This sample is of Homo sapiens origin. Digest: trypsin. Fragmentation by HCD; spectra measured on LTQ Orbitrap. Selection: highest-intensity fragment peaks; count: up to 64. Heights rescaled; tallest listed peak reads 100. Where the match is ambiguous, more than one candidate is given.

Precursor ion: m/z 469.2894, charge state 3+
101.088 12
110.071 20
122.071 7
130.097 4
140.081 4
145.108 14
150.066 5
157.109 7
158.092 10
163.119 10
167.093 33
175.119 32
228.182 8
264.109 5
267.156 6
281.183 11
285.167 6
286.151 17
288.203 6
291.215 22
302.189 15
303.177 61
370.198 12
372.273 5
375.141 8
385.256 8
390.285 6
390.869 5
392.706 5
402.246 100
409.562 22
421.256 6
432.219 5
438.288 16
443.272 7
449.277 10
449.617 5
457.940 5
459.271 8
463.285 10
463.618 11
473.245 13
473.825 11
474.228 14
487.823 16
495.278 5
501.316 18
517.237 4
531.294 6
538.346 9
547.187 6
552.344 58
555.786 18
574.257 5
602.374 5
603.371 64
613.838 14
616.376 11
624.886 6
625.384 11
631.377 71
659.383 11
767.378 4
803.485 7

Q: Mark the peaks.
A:
mz,ion
175.119,y1
303.177,y2
432.219,y3
531.294,y4
803.485,y5
402.246,y5++
495.278,y7++
603.371,b3
302.189,b3++
438.288,b4++
487.823,b5++
552.344,b6++
616.376,b7++
157.109,y1-H2O
158.092,y1-NH3
285.167,y2-H2O
286.151,y2-NH3
463.285,parent-H2O+++
463.618,parent-NH3+++
372.273,int K[iTRAQ4plex]V
459.271,int ADK[iTRAQ4plex]
501.316,int K[iTRAQ4plex]VE
145.108,cleaved tag

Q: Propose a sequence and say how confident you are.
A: [iTRAQ4plex]-K[iTRAQ4plex]ADK[iTRAQ4plex]VEQR [very strong, 99%]

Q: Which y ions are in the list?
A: y1, y2, y3, y4, y5 and y7.

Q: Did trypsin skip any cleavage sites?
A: Total missed: 2 (after K1 and K4).